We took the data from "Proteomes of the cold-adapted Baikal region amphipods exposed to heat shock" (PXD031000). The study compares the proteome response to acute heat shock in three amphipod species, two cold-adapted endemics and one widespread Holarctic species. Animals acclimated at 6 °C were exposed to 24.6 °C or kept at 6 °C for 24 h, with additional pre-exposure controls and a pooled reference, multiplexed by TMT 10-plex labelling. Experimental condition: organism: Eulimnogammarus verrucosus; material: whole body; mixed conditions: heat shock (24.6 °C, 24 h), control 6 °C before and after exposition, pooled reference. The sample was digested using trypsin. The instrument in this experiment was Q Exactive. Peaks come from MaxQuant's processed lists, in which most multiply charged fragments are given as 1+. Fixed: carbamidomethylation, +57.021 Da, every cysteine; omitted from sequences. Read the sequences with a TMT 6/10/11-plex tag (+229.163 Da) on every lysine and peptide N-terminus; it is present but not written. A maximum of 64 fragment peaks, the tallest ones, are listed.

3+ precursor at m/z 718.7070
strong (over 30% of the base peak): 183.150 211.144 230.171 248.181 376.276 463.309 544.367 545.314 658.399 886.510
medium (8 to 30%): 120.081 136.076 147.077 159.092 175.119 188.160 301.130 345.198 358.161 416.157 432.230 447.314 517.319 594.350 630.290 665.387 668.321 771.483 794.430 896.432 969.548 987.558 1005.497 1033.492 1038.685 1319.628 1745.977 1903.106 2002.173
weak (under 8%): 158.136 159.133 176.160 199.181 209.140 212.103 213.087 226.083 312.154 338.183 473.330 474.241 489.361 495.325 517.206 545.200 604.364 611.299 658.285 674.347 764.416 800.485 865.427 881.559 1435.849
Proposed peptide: DSILLDTMNQEAMSK 0.90
Modified residues: only the fixed ones; Chemical formula: C85[13C]8H158N20[15N]2O31S2; Monoisotopic mass: 2153.1114 Da; Precursor error: -5.7 ppm; Explained intensity: 39%; Cleavages seen: 12 of 14; Observed mass: 2153.099 Da; Residues whose order the peaks leave open: M8-Q10
Labelled peaks:
  230.171 tag ion
  345.198 b1
  376.276 y1
  432.230 b2
  463.309 y2
  517.319 a3
  545.314 b3
  594.350 y3
  658.399 b4
  665.387 y4
  771.483 b5
  794.430 y5
  886.510 b6
  969.548 b7-H2O
  987.558 b7